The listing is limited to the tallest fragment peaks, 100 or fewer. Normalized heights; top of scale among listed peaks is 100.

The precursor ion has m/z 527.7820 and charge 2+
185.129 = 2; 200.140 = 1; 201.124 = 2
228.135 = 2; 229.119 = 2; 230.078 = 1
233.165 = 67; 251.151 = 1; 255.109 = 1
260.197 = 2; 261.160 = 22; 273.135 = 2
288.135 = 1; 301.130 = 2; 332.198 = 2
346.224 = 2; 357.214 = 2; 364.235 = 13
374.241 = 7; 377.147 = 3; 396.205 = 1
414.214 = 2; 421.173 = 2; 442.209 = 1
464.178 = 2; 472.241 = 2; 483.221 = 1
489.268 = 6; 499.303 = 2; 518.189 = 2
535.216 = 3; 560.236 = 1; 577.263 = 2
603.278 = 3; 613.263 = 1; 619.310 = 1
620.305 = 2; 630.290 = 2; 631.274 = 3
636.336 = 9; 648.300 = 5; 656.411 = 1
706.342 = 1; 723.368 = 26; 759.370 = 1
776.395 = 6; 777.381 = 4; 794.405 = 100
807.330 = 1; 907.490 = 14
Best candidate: FLASFDNLK
Confidence: 0.99
Modifications: none | Precursor error: -0.0 ppm | Intensity explained: 82% | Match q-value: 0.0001 | Residues whose order the peaks leave open: L8-K9
Ion assignments: 260.197 y2 | 374.241 y3 | 489.268 y4 | 636.336 y5 | 723.368 y6 | 794.405 y7 | 907.490 y8 | 261.160 b2 | 332.198 b3 | 357.214 y3-NH3 | 472.241 y4-NH3 | 619.310 y5-NH3 | 706.342 y6-NH3 | 776.395 y7-H2O | 777.381 y7-NH3 | 233.165 a2 | 185.129 internal LA | 200.140 internal NL-CO | 228.135 internal NL | 230.078 internal DN | 377.147 internal FDN | 421.173 internal ASFD | 464.178 internal SFDN

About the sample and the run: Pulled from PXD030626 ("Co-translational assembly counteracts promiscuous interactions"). Organism: Saccharomyces cerevisiae. Digested with trypsin. Data were collected on Orbitrap Fusion Lumos. Fragment m/z values are singly charged equivalents where a charge could be assigned, and as recorded otherwise.